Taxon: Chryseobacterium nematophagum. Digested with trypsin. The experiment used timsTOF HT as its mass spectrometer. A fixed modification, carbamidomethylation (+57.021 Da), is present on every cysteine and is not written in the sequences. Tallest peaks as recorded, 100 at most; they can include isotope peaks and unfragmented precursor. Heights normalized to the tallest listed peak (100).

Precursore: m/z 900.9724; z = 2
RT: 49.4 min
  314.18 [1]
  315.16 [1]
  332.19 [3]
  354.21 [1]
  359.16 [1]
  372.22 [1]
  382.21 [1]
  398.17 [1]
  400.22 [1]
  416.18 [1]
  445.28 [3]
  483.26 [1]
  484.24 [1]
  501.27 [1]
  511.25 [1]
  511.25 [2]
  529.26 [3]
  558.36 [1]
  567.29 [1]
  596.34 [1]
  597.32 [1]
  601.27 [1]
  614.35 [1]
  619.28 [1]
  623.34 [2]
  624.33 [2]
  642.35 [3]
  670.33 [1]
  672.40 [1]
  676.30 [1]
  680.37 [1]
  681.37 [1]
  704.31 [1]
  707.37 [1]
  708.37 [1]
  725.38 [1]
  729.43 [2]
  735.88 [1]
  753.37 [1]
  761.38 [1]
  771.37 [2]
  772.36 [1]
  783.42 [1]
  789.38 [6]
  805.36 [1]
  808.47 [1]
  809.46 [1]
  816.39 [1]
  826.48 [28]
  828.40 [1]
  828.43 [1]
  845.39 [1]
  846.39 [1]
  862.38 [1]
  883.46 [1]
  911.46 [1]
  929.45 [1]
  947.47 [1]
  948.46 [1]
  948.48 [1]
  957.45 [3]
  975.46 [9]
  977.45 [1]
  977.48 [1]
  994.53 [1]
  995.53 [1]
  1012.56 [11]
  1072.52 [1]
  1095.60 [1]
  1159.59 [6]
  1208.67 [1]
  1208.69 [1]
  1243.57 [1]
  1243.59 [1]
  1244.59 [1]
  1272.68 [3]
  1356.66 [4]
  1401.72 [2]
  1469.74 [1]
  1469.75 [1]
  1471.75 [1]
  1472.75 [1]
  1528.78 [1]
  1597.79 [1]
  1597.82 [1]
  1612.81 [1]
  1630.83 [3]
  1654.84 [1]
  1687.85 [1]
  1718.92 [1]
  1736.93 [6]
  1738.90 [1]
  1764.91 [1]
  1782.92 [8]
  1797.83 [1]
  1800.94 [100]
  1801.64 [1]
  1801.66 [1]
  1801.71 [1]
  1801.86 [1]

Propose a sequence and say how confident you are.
{"LGTGAELM[Oxidation]WPGNIIQGK": "almost certain"}

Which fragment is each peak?
314.18 y3-18, 315.16 y3-17, 332.19 y3, 359.16 int. TGAE, 382.21 b5-18, 400.22 b5, 445.28 y4, 501.27 a6, 511.25 b6-18, 529.26 b6, 558.36 y5, 614.35 a7, 624.33 b7-18, 642.35 b7, 672.40 y6, 725.38 b8-64, 729.43 y7, 761.38 a8, 771.37 b8-18, 789.38 b8, 809.46 y8-17, 826.48 y8, 911.46 b9-64, 947.47 a9, 948.46 a9 M+1, 948.48 a9 M+1, 957.45 b9-18, 975.46 b9, 1012.56 y9, 1072.52 b10, 1095.60 y10-64, 1159.59 y10, 1243.59 b12, 1244.59 b12 M+1, 1272.68 y11, 1356.66 b13, 1401.72 y12, 1469.75 b14, 1472.75 y13, 1597.82 b15, 1612.81 y15-18, 1630.83 y15, 1687.85 y16, 1800.94 p

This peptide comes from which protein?
Thiol-activated cytolysin (D1632_04090, A0A3M7LEM4), residues 84 to 100 (shared; other genes: 4).

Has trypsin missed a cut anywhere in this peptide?
Missed sites: 0.

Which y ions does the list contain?
y3, y4, y5, y6, y7, y8, y9, y10, y11, y12, y13, y15 and y16.

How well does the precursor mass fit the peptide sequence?
From the calculated m/z, 900.9693, an error of +3.5 ppm follows.